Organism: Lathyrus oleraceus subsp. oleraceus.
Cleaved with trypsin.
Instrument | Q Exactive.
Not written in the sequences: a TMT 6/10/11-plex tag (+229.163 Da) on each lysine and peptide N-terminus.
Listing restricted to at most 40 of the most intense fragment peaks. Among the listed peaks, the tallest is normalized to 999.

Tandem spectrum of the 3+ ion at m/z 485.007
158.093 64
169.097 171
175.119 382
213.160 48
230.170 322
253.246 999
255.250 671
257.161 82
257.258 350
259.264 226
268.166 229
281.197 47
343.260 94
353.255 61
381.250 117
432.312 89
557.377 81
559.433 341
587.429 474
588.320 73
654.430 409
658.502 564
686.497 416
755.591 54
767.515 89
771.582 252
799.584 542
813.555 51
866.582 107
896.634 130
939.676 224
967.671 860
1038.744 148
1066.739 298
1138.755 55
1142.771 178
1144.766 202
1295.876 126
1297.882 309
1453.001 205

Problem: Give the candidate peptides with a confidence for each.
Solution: KVLPAVIVR
ID confidence: 0.99

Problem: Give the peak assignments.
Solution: b5 at 967.671, a2 at 658.502, b3 at 799.584, b1 at 587.429, b2 at 686.497, y6 at 654.430, y1 at 175.119, a1 at 559.433, cleaved tag at 230.170, b6 at 1066.739, a3 at 771.582, internal PAV at 268.166, a5 at 939.676, parent at 1453.001, internal PA at 169.097, a6 at 1038.744, b4 at 896.634, internal VLPA at 381.250, y8 at 866.582, y7 at 767.515, y2-NH3 at 257.161, y5 at 557.377, y1-NH3 at 158.093, internal VL at 213.160

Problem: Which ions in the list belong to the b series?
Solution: b1, b2, b3, b4, b5 and b6.

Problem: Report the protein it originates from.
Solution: 60S ribosomal protein L23A (KIW84_031938, A0A9D4W3X7, Pisum sativum), residues 75 to 83.

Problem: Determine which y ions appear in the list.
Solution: y1, y5, y6, y7 and y8.